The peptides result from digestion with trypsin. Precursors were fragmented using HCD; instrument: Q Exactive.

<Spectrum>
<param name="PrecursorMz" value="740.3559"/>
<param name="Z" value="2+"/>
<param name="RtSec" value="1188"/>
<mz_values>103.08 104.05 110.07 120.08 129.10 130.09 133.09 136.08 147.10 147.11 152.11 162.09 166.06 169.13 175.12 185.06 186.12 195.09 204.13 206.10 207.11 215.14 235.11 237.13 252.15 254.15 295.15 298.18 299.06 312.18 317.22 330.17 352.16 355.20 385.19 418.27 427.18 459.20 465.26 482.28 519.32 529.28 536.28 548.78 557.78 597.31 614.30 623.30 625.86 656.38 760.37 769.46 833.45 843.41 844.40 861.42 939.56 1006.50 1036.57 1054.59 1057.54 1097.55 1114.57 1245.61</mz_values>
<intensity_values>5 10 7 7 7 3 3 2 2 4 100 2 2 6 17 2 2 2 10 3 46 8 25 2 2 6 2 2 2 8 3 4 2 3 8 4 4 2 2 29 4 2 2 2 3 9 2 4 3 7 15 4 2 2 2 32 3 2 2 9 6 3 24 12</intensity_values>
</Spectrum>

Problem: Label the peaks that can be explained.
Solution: 104.05 immonium M, 110.07 immonium H, 120.08 immonium F, 136.08 immonium Y, 175.12 y1, 207.11 a2, 235.11 b2, 254.15 int(GK[+68.0262]), 295.15 y2-NH3, 298.18 int(K[+68.0262]T), 312.18 y2, 352.16 b6-NH3++, 355.20 int(GK[+68.0262]T), 385.19 int(MGK[+68.0262]), 465.26 y4-NH3, 482.28 y4, 529.28 y8++, 548.78 y9-H2O++, 557.78 y9++, 597.31 y5, 614.30 y10-H2O++, 623.30 y10++, 760.37 y6, 843.41 y7-H2O, 844.40 y7-NH3, 861.42 y7, 1057.54 y8, 1097.55 y9-NH3, 1114.57 y9, 1245.61 y10

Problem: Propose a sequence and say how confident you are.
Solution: SFMGK[+68.0262]TYDGIHR
ID confidence: 0.99
Also possible: none

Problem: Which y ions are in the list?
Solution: y1, y2, y4, y5, y6, y7, y8, y9 and y10.